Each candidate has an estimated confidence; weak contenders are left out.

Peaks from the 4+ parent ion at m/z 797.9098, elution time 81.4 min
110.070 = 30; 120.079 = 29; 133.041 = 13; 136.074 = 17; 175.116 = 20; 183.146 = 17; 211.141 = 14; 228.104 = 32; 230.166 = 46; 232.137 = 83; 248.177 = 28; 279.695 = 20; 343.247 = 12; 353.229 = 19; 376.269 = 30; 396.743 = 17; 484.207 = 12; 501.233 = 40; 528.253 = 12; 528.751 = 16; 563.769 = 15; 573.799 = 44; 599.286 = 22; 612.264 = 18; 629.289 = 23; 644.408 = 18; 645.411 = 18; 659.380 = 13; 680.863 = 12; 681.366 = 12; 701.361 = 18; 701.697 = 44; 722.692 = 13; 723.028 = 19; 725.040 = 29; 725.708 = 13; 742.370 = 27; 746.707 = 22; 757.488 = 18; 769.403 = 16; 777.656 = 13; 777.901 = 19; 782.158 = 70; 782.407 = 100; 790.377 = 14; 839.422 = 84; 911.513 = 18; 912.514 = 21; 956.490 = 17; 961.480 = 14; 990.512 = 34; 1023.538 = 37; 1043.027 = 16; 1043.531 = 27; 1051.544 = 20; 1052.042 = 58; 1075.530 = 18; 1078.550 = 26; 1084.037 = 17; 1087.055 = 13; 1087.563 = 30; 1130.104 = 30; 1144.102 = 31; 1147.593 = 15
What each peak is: 175.116 is y1 +R, 232.137 is y2 +G, 501.233 is y5 +GPD, 629.289 is y6 +Q, 742.370 is y7 +L, 839.422 is y8 +P, 1023.538 is y10 +AL, 790.377 is y21+++, 343.247 is b1 +(tmt)-L, 769.403 is b11++, 722.692 is b16+++, 484.207 is y5-NH3, 612.264 is y6-NH3, 120.079 is imm(F), 230.166 is whole tag, 723.028 is b16+++ 13C
Ranking:
1) (tmt)-LRSFSM(ox)QDLTLIRDEDALPLQGPDGR - 90%
Molecular formula: C134[13C]4H227N38[15N]O45S
Monoisotopic mass: 3187.6499 Da
Mass error: -12.5 ppm
Share of listed intensity explained: 30%
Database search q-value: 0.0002
Species: Mus musculus
Measured neutral mass: 3187.610 Da
Residues whose order the peaks leave open: R2-S5, M6-L11, I12-D16, A17-L18, G22-D24

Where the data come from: The biological material was derived from Mus musculus. Experimental condition: run type: fraction series; material: striatum; mixed conditions: vehicle + L-dopa and sitagliptin + L-dopa; fraction: fraction 03. For digestion, trypsin was used. Run on Orbitrap Exploris 240, fragmented with HCD.